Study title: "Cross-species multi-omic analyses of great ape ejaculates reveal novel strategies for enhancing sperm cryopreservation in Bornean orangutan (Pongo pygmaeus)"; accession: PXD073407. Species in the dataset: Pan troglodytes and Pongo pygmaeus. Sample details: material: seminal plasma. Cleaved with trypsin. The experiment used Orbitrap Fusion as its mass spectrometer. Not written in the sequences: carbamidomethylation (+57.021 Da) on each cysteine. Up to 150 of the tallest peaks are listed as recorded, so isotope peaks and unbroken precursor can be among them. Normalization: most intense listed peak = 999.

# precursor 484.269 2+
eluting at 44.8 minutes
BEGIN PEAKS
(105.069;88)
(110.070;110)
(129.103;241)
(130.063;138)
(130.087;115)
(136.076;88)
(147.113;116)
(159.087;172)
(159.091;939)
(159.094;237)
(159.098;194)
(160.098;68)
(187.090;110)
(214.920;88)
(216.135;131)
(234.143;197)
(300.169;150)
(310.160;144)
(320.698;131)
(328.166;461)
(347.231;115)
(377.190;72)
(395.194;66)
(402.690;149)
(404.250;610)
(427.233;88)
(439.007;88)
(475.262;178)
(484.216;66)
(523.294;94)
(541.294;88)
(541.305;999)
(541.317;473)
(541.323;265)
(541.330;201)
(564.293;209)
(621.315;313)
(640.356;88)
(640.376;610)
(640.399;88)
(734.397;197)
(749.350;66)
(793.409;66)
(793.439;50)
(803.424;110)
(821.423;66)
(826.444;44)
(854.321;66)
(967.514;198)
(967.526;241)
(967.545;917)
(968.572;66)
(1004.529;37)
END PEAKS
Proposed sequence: [Formyl]-LWVHGLSK
Reliability: strong, 85%
Modified residues: formylation on the N-terminus; Share of listed intensity explained: 56%; Cleavages seen: 7 of 7; Precursor neutral mass: 966.523 Da; Order not fixed by the main ion series: none
Peak assignments:
110.070,immonium H
129.103,y1-H2O+
130.087,y1-NH3+
147.113,y1+
159.091,immonium W
216.135,y2-H2O+
234.143,y2+
300.169,a2+
328.166,b2+
347.231,y3+
404.250,y4+
427.233,b3+
475.262,precursor-H2O++
523.294,y5-H2O+
541.305,y5+
564.293,b4+
621.315,b5+
640.376,y6+
734.397,b6+
793.439,a7+
803.424,b7-H2O+
821.423,b7+
826.444,y7+